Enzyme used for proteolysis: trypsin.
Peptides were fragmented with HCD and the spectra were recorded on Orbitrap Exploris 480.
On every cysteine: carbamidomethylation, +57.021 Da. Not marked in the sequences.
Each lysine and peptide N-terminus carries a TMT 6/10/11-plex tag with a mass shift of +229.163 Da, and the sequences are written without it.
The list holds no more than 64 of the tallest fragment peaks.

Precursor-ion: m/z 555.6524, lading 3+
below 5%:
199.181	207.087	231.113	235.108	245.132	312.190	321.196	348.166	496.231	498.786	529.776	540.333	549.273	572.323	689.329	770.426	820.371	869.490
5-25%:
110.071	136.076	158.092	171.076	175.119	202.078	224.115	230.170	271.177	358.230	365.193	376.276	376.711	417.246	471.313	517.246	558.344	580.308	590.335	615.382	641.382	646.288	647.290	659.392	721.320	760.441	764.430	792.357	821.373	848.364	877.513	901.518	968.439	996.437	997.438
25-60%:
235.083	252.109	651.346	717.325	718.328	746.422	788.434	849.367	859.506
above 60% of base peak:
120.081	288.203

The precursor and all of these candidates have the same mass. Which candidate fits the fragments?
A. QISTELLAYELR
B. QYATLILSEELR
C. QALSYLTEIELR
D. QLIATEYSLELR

A, which is QISTELLAYELR.

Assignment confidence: 99%
Assignments: 136.08 Y immonium | 158.09 y1-NH3+ | 175.12 y1+ | 230.17 whole tag | 235.11 int AY | 271.18 y2-NH3+ | 288.20 y2+ | 358.23 b1+ | 417.25 y3+ | 471.31 b2+ | 540.33 b3-H2O+ | 558.34 b3+ | 580.31 y4+ | 641.38 b4-H2O+ | 651.35 y5+ | 659.39 b4+ | 746.42 y6-H2O+ | 760.44 a5+ | 764.43 y6+ | 770.43 b5-H2O+ | 788.43 b5+ | 859.51 y7-H2O+ | 877.51 y7+ | 901.52 b6+